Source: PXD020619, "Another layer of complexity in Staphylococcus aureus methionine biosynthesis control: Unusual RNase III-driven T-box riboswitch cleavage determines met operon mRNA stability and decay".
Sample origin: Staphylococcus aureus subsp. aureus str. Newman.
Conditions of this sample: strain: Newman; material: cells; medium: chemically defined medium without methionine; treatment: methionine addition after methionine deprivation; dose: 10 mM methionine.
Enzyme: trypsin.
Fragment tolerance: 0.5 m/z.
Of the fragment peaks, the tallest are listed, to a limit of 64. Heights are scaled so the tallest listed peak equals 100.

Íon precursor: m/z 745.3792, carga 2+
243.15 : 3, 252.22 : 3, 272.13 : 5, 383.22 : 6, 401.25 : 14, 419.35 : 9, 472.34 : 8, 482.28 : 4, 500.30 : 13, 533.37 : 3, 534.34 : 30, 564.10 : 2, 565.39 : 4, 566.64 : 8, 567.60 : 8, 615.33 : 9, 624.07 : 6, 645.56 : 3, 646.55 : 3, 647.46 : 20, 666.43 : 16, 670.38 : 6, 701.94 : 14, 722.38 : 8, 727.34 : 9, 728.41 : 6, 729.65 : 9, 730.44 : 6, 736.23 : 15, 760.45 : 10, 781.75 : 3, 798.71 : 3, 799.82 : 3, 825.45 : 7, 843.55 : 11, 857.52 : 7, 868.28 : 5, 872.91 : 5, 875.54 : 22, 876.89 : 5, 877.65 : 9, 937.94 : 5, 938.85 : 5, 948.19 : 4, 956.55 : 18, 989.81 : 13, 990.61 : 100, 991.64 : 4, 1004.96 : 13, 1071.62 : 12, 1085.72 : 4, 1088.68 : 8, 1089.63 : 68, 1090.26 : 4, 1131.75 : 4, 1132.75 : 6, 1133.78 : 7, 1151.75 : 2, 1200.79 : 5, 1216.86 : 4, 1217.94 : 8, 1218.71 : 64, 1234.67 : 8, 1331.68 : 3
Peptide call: TGIEVDDLIDYTK(+8)
Probability: 99%
Theoretical neutral mass: 1488.7439 Da | Explained intensity: 70% | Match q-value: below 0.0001 | Measured neutral mass: 1488.744 Da | Residues whose order the peaks leave open: T1-G2, T12-K13
Fragment annotation:
- 419.35: y3
- 534.34: y4
- 647.46: y5
- 760.45: y6
- 875.54: y7
- 990.61: y8
- 1089.63: y9
- 1218.71: y10
- 1331.68: y11
- 666.43: y11^2
- 272.13: b3
- 401.25: b4
- 500.30: b5
- 615.33: b6
- 730.44: b7
- 843.55: b8
- 956.55: b9
- 1071.62: b10
- 1234.67: b11
- 857.52: y7-H2O
- 1200.79: y10-H2O
- 383.22: b4-H2O
- 482.28: b5-H2O
- 825.45: b8-H2O
- 472.34: a5
- 736.23: precursor-H2O^2
- 991.64: y8 isotope